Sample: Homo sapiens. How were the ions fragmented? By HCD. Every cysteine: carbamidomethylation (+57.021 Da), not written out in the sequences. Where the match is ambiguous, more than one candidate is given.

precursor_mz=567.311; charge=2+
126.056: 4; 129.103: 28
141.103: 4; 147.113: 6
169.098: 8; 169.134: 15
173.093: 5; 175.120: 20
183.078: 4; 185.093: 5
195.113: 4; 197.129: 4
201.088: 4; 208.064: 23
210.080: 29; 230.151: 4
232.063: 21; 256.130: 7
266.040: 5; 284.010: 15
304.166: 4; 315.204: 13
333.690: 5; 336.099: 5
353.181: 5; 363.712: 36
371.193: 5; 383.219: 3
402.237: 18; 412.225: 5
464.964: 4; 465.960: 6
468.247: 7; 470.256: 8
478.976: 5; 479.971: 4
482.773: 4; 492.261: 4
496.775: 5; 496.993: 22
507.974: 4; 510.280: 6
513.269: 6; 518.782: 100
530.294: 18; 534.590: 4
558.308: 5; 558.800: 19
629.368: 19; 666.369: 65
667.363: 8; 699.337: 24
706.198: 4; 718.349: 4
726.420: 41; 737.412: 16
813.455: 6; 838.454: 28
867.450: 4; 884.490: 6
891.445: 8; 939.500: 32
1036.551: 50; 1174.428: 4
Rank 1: PPTTAPHKER (99%)
Theoretical neutral mass: 1132.5989 Da; Share of listed intensity explained: 45%; Bonds covered: 7 of 9; Protein's organism: Homo sapiens; Precursor neutral mass: 1132.607 Da; Order taken from the database: P6-K8
Ions assigned: [(141.103, "internal AP-CO"), (169.098, "internal AP"), (173.093, "internal TA"), (175.120, "y1"), (195.113, "b2"), (304.166, "y2"), (333.690, "y5^2"), (371.193, "internal PTTA"), (468.247, "b5"), (470.256, "y8^2"), (492.261, "internal PHKE"), (518.782, "y9^2"), (558.308, "p-H2O^2"), (558.800, "p-NH3^2"), (666.369, "y5"), (737.412, "y6"), (838.454, "y7"), (939.500, "y8"), (1036.551, "y9")]